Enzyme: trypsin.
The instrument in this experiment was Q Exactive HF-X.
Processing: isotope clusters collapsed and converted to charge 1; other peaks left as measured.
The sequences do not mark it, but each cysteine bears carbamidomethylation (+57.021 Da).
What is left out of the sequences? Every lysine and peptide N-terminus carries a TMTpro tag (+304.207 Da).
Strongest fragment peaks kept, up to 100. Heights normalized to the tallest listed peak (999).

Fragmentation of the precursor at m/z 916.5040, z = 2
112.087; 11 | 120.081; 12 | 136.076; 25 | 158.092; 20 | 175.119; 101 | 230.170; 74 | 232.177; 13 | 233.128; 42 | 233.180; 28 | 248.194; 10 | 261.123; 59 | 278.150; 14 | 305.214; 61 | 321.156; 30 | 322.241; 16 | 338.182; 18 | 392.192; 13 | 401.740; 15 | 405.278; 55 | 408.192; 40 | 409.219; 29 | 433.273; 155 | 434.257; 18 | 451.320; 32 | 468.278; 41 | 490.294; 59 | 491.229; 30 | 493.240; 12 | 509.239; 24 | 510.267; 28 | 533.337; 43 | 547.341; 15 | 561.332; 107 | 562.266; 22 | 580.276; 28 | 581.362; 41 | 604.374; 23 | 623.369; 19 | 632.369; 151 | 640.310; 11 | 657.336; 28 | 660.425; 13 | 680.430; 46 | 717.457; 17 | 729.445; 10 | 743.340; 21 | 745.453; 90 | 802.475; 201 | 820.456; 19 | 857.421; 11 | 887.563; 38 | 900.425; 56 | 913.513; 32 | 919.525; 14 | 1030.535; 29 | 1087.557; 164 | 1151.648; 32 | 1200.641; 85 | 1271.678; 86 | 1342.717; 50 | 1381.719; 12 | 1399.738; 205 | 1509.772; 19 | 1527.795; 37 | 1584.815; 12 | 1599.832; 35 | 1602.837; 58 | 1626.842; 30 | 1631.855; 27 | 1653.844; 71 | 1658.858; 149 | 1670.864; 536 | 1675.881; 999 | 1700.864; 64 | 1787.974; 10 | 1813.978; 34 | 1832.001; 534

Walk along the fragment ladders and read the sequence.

Converting the precursor at m/z 916.5040 (2+) to neutral mass gives 1830.993 Da.

y-ion series, C-terminus onward, starting at 19.018 (water plus a proton):
y1 175.119: +156.101 = R
y2 338.182: +163.063 = Y
y3 409.219: +71.037 = A
y4 510.267: +101.048 = T
y5 657.336: +147.069 = F
y? 1030.535: +373.199 = a gap of unknown composition
y? 1087.557: +57.022 = G
y? 1200.641: +113.084 = L/I
y? 1271.678: +71.037 = A
y? 1342.717: +71.039 = A
y? 1399.738: +57.021 = G
Beyond the last y ion, up to the whole peptide (MH+): 432.26 = Q with the terminal +304.21

Reading from the N-terminal end, the b series starts at a proton (1.007):
b1 433.273: +432.266 = Q with the terminal +304.21
b2 490.294: +57.021 = G
b3 561.332: +71.038 = A
b4 632.369: +71.037 = A
b5 745.453: +113.084 = L/I
b6 802.475: +57.022 = G

What the steps support is QGAALG[373.199 Da]FTAYR; they leave the rest open. Any L could be I.

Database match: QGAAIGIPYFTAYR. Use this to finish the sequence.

IPY weighs 373.200, for the gap of 373.199.
Calculated mass 1830.995 Da; observed 1830.993 Da.

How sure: 99%
Labelled peaks: y1 at 175.119, y2 at 338.182, y3 at 409.219, y4 at 510.267, y5 at 657.336, y8 at 1030.535, y9 at 1087.557, y10 at 1200.641, y11 at 1271.678, y12 at 1342.717, y13 at 1399.738, b1 at 433.273, b2 at 490.294, b3 at 561.332, b4 at 632.369, b5 at 745.453, b6 at 802.475, y1-NH3 at 158.092, y2-NH3 at 321.156, y3-NH3 at 392.192, y4-NH3 at 493.240, y5-NH3 at 640.310, y7-NH3 at 900.425, y13-H2O at 1381.719, a1 at 405.278, a3 at 533.337, a4 at 604.374, a5 at 717.457, precursor at 1832.001, internal PYF at 408.192, internal PYFT at 509.239, internal PYFTA at 580.276, internal PYFTAY at 743.340, imm R-NH3 at 112.087, imm F at 120.081, imm Y at 136.076, whole tag at 305.214